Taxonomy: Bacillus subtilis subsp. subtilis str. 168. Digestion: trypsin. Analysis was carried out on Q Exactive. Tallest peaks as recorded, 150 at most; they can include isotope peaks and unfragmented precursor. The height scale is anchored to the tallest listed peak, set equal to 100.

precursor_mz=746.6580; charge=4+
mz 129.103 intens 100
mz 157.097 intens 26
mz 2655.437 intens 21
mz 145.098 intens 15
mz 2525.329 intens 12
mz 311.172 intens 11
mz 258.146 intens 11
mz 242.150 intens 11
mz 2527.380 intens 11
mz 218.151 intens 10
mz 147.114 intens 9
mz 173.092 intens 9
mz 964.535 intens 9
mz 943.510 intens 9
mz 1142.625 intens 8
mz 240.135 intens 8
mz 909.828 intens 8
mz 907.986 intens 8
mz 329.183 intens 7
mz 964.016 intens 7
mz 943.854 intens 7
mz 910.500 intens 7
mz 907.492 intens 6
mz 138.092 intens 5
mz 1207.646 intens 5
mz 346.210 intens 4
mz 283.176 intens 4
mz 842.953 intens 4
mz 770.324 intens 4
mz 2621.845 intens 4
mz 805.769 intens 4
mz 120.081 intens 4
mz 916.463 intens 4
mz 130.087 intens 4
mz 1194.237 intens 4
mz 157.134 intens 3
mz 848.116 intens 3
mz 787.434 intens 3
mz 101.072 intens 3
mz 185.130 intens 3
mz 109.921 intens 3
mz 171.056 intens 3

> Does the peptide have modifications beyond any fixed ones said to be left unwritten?
None to report.

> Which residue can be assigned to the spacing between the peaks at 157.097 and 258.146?
Subtraction gives 101.049, which matches the residue mass of threonine (T) (101.048).

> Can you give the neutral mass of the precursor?
2982.603 Da, the result of (m/z minus 1.00728) times 4.

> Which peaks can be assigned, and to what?
mz,ion
101.07,Q immonium
129.10,a2
130.09,y1-NH3
145.10,int(TA-CO)
147.11,y1
157.10,b2
157.13,int(AL-CO)
173.09,int(TA)
185.13,int(AL)
218.15,y2
240.14,b3-H2O
242.15,int(LQ)
258.15,b3
311.17,b4-H2O
329.18,b4
346.21,y3
787.43,y7
842.95,y15++
848.12,y22+++
907.49,y16++
907.99,y16++ 13C
916.46,y8
964.02,y17++
1142.63,y10
1207.65,y21++
2525.33,y22-NH3
2655.44,y23

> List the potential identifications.
GVTALQMDIKIEGLSREILEEALQQAK
Estimated confidence: 0.99

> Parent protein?
Polyribonucleotide nucleotidyltransferase (pnp, P50849), residues 502 to 528.

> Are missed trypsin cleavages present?
The peptide has 2, after K10 and R16.

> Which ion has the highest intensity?
Assignment for m/z 129.103: a2, i.e. the first 2 residues (GV), charge 1+, minus CO.

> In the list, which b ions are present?
b2, b3 and b4.